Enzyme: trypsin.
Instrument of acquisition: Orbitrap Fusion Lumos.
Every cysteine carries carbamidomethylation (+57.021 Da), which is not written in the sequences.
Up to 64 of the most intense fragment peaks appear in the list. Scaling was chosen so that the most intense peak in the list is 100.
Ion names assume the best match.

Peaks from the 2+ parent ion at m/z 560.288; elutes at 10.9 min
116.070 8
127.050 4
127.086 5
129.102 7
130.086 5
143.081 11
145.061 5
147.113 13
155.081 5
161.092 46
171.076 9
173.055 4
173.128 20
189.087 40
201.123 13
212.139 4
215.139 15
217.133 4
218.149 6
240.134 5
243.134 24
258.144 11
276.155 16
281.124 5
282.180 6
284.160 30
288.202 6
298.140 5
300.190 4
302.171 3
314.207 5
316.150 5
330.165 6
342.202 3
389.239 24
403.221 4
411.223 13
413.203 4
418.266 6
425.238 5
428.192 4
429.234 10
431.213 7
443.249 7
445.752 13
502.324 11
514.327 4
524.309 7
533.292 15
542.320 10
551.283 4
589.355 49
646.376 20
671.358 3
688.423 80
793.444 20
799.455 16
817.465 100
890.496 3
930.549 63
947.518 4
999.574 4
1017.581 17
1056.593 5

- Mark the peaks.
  {"147.113": "y1 +K", "218.149": "y2 +A", "418.266": "y4 +SL", "533.292": "y5 +D", "646.376": "y6 +L", "793.444": "y7 +F", "890.496": "y8 +P", "445.752": "y8++", "947.518": "y9 +G", "173.055": "b2 +GD", "129.102": "y1-H2O", "130.086": "y1-NH3", "201.123": "y2-NH3", "314.207": "y3-NH3", "258.144": "y5-H2O++", "145.061": "a2", "551.283": "prec-H2O++"}

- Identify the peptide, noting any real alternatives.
  GDGPFLDSLAK
Match confidence: near certain

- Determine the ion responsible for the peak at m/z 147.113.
  You are looking at y1 at m/z 147.113, which corresponds to the last residue (K), charge 1+.

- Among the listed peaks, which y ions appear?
  y1, y2, y4, y5, y6, y7, y8 and y9.

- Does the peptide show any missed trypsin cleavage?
  None.